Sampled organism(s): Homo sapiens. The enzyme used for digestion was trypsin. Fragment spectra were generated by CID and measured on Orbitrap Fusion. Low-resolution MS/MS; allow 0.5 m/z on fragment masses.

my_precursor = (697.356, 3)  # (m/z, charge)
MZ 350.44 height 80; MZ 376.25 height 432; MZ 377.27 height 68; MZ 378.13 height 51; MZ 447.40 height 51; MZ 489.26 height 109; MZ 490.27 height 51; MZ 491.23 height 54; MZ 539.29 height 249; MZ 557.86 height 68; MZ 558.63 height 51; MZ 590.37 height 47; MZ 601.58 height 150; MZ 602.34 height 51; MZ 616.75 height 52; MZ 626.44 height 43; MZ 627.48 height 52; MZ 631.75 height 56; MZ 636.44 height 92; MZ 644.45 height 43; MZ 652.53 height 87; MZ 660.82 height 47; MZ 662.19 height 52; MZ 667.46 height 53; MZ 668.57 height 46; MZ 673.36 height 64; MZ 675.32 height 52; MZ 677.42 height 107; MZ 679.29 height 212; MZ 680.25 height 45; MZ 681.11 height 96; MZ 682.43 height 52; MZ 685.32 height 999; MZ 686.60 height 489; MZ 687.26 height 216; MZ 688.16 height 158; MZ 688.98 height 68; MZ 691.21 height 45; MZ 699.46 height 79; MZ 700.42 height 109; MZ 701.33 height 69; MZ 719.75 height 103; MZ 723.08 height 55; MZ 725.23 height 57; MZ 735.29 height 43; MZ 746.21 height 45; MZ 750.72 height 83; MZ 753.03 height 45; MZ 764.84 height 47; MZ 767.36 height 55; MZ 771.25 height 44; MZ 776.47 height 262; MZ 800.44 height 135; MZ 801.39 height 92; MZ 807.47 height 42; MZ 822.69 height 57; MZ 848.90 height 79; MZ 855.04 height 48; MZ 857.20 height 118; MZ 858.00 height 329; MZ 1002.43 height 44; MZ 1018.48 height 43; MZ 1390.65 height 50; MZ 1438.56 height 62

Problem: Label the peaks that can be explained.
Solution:
ion	m/z
y1 +K[TMT6plex]	376.25
y2 +Y	539.29
y3 +L	652.53
y9^2	686.60
y10^2 +Q	750.72
y11^2 +V	800.44
y12^2 +I	857.20
b4	491.23
b5 +V	590.37
b12	1438.56
b12^2	719.75
b13^2 +L	776.47
b14^2 +Y	858.00
b6-H2O	700.42
y1 isotope	377.27

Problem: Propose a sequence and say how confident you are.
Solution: DVYIVQDLM[Oxidation]ETDLYK[TMT6plex]
Chance of being right: 0.99

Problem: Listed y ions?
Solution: y1, y2, y3, y9, y10, y11 and y12.

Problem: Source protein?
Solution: Mitogen-activated protein kinase 1 (MAPK1, P28482), residues 100 to 114; it is shared, with other genes numbering 1.

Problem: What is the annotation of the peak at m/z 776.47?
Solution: That peak, m/z 776.47, is b13^2: the first 13 residues (DVYIVQDLMETDL), charge 2+.